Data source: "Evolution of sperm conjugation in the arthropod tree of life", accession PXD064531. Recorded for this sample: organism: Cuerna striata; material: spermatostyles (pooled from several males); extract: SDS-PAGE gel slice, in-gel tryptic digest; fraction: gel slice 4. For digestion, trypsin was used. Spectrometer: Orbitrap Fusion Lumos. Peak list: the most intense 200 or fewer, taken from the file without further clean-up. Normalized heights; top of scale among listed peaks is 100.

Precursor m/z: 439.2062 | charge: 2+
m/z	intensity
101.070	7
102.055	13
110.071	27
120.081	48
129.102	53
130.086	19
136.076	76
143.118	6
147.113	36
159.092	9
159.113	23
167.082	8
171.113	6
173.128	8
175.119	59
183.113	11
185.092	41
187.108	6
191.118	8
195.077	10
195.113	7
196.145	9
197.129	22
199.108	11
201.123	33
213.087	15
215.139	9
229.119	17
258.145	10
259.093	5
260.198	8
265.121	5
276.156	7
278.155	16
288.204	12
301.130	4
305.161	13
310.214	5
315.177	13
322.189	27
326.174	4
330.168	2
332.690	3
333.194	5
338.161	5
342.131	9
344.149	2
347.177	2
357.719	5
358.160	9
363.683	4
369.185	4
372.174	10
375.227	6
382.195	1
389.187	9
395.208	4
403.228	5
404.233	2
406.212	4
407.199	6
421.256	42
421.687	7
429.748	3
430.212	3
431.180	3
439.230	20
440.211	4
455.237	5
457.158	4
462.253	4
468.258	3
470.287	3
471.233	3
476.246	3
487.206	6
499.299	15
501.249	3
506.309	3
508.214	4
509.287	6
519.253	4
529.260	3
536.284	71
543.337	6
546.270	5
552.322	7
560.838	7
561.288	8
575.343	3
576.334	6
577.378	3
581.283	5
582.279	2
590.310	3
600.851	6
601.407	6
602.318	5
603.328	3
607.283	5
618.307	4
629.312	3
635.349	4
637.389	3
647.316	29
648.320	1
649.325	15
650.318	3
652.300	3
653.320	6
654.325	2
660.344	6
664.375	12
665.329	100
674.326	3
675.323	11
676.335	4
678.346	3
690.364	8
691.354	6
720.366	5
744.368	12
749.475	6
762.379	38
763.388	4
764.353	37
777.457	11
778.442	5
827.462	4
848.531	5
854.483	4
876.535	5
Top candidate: DPEDVFR (confident)
PTMs: none; Chemical formula: C38H56N10O14; Error: +0.1 ppm; Explained intensity: 36%; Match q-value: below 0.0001
Peak annotations: 102.055 immonium E, 120.081 immonium F, 175.119 y1, 185.092 a2, 195.077 b2-H2O, 213.087 b2, 305.161 y2-NH3, 322.189 y2, 342.131 b3, 344.149 int. EDV, 421.256 y3, 457.158 b4, 519.253 y4-NH3, 536.284 y4, 647.316 y5-H2O, 648.320 y5-H2O 13C, 665.329 y5, 744.368 y6-H2O, 762.379 y6, 763.388 y6 13C